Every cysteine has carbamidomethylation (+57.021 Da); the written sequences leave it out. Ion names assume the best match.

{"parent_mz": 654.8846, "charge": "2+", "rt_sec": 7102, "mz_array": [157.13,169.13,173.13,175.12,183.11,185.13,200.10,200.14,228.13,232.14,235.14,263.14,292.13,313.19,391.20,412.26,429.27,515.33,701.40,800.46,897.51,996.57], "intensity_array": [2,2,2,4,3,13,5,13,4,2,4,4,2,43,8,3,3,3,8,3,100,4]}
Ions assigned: no ion series assigned
Plausible peptides: not identified
Observed mass: 1307.755 Da

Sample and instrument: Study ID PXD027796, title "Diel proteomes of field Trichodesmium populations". The sample: organism: Trichodesmium; material: colonies of mixed morphology; setting: open ocean surface, subtropical Atlantic; extract: SDS protein extract, tryptic digest. Digestion enzyme: trypsin. Analysis was carried out on Q Exactive HF.